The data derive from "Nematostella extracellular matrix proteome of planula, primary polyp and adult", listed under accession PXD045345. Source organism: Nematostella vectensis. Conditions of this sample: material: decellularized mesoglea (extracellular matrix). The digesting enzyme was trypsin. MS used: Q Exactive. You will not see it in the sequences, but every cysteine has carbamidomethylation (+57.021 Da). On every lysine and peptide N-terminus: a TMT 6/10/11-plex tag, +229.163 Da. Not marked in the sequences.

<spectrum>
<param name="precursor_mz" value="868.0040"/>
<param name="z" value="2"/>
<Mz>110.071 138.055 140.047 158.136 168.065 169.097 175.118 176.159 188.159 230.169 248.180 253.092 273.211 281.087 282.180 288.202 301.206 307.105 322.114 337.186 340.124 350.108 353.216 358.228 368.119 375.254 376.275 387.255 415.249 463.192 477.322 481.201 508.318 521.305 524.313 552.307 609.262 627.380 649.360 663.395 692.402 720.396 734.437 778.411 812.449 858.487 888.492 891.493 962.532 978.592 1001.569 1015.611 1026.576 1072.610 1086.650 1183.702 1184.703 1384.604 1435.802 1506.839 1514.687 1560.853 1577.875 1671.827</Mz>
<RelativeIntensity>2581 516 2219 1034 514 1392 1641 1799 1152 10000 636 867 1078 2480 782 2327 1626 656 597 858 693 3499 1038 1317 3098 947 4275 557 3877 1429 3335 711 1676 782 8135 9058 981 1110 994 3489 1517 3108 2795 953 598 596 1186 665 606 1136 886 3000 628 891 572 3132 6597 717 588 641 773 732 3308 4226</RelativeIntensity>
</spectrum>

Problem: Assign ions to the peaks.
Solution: 110.071 immonium H, 230.169 whole tag, 273.211 a1, 282.180 PAI internal, 301.206 b1, 337.186 PAPA internal, 353.216 APAI internal, 358.228 b2, 376.275 y1, 387.255 a3, 415.249 b3, 477.322 y2, 521.305 PAPAIA internal, 524.313 a4, 552.307 b4, 649.360 b5, 663.395 y3, 692.402 a6, 720.396 b6, 734.437 y4, 888.492 b8, 1001.569 b9, 1015.611 y7, 1072.610 b10, 1086.650 y8, 1183.702 y9

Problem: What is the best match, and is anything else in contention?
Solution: AGGHPAPAIAWTK
Match probability: 99%

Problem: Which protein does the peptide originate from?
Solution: Cell adhesion molecule-related/down-regulated by oncogenes (V9GVF2), residues 472 to 484.

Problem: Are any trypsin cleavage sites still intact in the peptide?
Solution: The peptide contains none.

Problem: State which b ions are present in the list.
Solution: b1, b2, b3, b4, b5, b6, b8, b9 and b10.

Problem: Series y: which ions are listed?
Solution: y1, y2, y3, y4, y7, y8 and y9.